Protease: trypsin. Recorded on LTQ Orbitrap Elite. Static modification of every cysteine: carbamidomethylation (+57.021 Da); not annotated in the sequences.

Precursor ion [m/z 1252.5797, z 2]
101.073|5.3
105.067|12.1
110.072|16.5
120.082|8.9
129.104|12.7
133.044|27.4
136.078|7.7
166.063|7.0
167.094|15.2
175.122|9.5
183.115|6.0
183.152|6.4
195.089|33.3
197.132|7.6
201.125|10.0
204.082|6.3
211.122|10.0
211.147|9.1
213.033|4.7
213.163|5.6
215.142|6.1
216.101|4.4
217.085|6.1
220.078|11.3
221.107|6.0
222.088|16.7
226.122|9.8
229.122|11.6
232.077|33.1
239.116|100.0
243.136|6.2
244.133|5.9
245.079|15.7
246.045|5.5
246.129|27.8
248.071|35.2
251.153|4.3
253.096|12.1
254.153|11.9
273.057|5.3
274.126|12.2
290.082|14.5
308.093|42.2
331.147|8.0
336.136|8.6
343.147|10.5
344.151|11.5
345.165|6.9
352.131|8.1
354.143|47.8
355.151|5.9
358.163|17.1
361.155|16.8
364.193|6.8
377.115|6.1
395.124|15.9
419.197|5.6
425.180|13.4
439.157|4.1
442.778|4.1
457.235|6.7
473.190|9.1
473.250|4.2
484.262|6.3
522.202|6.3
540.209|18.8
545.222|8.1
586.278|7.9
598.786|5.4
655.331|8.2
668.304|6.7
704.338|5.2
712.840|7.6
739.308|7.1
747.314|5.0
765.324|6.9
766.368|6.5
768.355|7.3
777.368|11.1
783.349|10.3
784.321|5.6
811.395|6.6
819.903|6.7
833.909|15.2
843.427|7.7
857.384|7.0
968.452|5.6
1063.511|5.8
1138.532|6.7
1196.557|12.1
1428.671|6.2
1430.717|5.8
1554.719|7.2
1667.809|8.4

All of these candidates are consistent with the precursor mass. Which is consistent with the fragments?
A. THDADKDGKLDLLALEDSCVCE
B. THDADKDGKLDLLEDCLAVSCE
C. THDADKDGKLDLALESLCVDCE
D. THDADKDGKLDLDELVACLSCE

Best fit: D

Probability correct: 99%
Identified fragments:
ion	m/z
immonium H	110.072
immonium C(cam)	133.044
a2+	211.122
b2-H2O+	221.107
b2+	239.116
y2-H2O+	290.082
y2+	308.093
internal VAC	331.147
b3-H2O+	336.136
internal CLS-H2O	343.147
b3+	354.143
internal LDE	358.163
internal CLS	361.155
y3-H2O+	377.115
y3+	395.124
b4+	425.180
internal HDAD	439.157
internal LDLD	457.235
internal DLDE	473.190
b5-H2O+	522.202
b5+	540.209
b11++	598.786
b12++	655.331
b6+	668.304
b13-NH3++	704.338
b13++	712.840
b7-H2O+	765.324
b14-H2O++	768.355
b14++	777.368
b15++	833.909
b9+	968.452
b10-H2O+	1063.511
b11+	1196.557